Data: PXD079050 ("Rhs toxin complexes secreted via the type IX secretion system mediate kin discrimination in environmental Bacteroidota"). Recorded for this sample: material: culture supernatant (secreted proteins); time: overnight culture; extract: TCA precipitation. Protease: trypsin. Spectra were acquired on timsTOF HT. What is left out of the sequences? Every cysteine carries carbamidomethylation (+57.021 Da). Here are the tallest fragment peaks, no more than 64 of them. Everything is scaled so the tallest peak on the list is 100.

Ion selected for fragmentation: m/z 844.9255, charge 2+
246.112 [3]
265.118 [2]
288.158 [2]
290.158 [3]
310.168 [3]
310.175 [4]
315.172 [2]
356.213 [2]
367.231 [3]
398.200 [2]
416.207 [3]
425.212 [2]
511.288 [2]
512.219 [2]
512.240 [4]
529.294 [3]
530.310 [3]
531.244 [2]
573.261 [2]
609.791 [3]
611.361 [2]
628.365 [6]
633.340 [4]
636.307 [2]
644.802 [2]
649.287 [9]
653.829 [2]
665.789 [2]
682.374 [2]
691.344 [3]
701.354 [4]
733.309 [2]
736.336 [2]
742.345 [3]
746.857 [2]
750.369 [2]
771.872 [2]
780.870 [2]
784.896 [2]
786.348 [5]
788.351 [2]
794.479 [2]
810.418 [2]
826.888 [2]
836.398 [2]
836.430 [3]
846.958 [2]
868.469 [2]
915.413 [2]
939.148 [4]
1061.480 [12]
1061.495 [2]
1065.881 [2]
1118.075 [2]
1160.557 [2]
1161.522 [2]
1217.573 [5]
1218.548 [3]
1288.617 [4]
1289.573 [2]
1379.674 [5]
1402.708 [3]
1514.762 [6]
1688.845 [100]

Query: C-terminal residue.
Lysine [K].

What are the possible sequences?
SSILAGVFQHHSDYK
Probability correct: 99%

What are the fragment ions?
288.16: b3; 310.18: y2; 511.29: b6-H2O; 512.24: y4; 529.29: b6; 531.24: y8^2+; 628.37: b7; 644.80: y11^2+; 649.29: y5; 701.35: y12^2+; 771.87: b14^2+; 786.35: y6; 836.40: precursor-NH3^2+; 1061.48: y8; 1160.56: y9; 1217.57: y10; 1288.62: y11; 1379.67: b13; 1514.76: y13; 1688.85: precursor

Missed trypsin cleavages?
No.